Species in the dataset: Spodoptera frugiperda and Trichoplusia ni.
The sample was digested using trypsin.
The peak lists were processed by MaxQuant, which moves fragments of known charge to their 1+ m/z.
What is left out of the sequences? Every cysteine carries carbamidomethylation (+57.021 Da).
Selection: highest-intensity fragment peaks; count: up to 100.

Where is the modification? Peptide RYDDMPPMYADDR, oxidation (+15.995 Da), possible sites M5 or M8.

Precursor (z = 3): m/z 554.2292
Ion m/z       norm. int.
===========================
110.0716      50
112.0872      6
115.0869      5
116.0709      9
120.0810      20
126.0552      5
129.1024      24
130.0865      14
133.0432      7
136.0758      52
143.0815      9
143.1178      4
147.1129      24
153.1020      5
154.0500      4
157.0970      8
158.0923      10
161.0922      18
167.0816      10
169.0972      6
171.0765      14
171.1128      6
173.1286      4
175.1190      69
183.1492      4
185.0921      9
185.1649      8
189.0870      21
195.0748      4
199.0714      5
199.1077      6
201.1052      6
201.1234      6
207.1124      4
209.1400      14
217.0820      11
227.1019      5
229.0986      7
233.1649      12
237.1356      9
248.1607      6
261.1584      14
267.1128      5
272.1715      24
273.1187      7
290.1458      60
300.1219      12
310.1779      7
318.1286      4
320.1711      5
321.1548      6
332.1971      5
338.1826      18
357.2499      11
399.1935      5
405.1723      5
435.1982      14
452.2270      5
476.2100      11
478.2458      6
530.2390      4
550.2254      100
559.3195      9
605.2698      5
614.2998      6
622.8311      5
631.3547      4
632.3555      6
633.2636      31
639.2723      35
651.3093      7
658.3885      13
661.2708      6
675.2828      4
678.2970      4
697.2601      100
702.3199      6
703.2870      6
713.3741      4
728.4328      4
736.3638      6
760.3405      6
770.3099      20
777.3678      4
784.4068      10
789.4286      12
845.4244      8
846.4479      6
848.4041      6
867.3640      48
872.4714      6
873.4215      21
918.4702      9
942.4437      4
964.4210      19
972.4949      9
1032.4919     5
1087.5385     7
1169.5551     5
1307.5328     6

Placement on M5 fits b_5 at 697.2601, y_6 at 770.3099 and y_7 at 867.3640; placement on M8 does not. M5 carries the modification: RYDDM[+15.9949]PPMYADDR.

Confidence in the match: 0.99
Fragment assignments: 112.0872 (imm(R-NH3)); 136.0758 (imm(Y)); 158.0923 (y_1-NH3); 175.1190 (y_1); 201.1052 (internal-PM-CO); 229.0986 (internal-PM); 273.1187 (y_2-NH3); 290.1458 (y_2); 320.1711 (b_2); 405.1723 (y_3); 435.1982 (b_3); 476.2100 (y_4); 550.2254 (b_4); 633.2636 (b_5-CH4SO); 639.2723 (y_5); 675.2828 (internal-PPMYAD); 697.2601 (b_5); 770.3099 (y_6); 867.3640 (y_7); 964.4210 (y_8); 1307.5328 (b_11-CH4SO)